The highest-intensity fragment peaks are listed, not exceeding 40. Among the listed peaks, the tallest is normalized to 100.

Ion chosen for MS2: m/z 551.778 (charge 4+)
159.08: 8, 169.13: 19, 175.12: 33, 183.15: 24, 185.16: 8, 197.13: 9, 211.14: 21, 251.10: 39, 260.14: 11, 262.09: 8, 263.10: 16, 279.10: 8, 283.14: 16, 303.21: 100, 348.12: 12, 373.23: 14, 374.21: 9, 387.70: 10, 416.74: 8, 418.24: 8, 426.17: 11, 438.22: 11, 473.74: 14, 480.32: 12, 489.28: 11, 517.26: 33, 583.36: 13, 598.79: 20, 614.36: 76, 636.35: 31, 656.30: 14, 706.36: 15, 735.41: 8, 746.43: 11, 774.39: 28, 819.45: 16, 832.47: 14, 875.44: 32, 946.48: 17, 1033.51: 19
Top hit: MKLPIYFDYSATC(+57.02)PVDKR
Assignment confidence: very strong, 99%
Competing matches: none in contention
Elemental formula: C100H154N24O28S2
Calculated mass: 2203.0806 Da
Intensity explained: 81%
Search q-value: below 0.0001
Species: Aliivibrio salmonicida
Measured neutral mass: 2203.083 Da
Order taken from the database: M1-K2, P4-I5, P14-V15
Peak identities:
ion	m/z
y2	303.21
y5	614.36
internal-YS	251.10
y1	175.12
y9²⁺	517.26
y7	875.44
y6	774.39
internal-LP-CO	183.15
internal-LP	211.14
y10²⁺	598.79
y9	1033.51
internal-PV-CO	169.13
y8	946.48
internal-FD	263.10
y8²⁺	473.74
y11²⁺	656.30
b3	373.23
b5	583.36
y7²⁺	438.22
b2	260.14
b6	746.43
internal-YFD	426.17
y6²⁺	387.70
internal-PV	197.13
internal-PIY	374.21
internal-DY	279.10
internal-TC(+57.02)	262.09
y3	418.24
internal-SA	159.08

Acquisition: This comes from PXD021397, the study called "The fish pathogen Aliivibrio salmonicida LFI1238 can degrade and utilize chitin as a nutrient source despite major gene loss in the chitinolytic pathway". The sample comes from Aliivibrio salmonicida LFI1238. Experimental condition: strain: LFI1238; medium: minimal medium with 1% beta-chitin as sole carbon source; time: mid-exponential phase. The digest was prepared with trypsin. Which instrument and fragmentation? Q Exactive and HCD.